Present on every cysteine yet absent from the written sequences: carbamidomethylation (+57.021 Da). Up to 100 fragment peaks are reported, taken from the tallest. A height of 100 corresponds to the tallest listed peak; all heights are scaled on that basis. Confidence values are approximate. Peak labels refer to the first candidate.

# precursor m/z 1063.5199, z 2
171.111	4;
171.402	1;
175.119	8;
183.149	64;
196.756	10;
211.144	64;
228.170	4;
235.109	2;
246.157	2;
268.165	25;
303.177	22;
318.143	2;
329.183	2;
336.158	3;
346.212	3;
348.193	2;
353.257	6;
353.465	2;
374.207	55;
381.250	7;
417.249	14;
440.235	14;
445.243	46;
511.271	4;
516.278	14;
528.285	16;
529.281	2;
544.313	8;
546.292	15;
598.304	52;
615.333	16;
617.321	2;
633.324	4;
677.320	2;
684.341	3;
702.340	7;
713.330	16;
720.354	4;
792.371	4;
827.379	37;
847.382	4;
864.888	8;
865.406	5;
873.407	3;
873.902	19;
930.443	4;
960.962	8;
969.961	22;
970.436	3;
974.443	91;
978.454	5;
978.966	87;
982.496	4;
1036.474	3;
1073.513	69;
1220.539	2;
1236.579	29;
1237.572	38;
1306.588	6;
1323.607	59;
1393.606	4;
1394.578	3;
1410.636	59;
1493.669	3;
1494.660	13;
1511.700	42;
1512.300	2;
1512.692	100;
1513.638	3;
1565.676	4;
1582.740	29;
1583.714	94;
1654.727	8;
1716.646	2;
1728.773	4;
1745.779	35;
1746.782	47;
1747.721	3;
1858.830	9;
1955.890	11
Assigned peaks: 171.11 = b2, 175.12 = y1, 183.15 = int. PI-28, 211.14 = int. PI, 235.11 = int. YA, 246.16 = y2, 268.17 = b3, 303.18 = y3, 318.14 = int. YAT-18, 336.16 = int. YAT, 348.19 = int. IYA, 353.26 = a4, 374.21 = int. PIY, 381.25 = b4, 440.24 = y4, 445.24 = int. PIYA, 511.27 = y5, 544.31 = b5, 546.29 = int. PIYAT, 598.30 = y6, 633.32 = int. PIYATS, 713.33 = y7, 827.38 = y8, 864.89 = y16-17^2, 873.41 = y16^2, 969.96 = y18-17^2, 974.44 = y9, 978.45 = y18^2, 1073.51 = y10, 1236.58 = y11, 1237.57 = y11 13C, 1306.59 = y12-17, 1323.61 = y12, 1393.61 = y13-17, 1410.64 = y13, 1493.67 = y14-18, 1494.66 = y14-17, 1511.70 = y14, 1565.68 = y15-17, 1582.74 = y15, 1728.77 = y16-17, 1745.78 = y16, 1746.78 = y16 13C, 1955.89 = y18
Peptide call: AVPIYATSSYVFNDSAHGAR
Probability correct: 99%
PTMs: none; Formula: C95H140N26O30; Monoisotopic mass: 2125.0229 Da; Error: +1.1 ppm; Explained intensity: 69%; Bonds covered: 18 of 19; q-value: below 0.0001; Protein: O-acetylhomoserine aminocarboxypropyltransferase (SMACR_02379, A0A8S8ZSU4); Position in protein: 24-43; Taxon: Sordaria macrospora; Measured neutral mass: 2125.025 Da; Stretches of unproven order: A1-V2

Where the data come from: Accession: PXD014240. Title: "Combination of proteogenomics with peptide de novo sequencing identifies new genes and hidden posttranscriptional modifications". Organism: Sordaria macrospora. The sample: strain: R19027 (wild type); genotype: wild type; genome: PRJNA391581; material: mycelium; time: 7 days; medium: BMM liquid medium; method: trypsin digestion, pH 8. Protein digestion was performed with trypsin.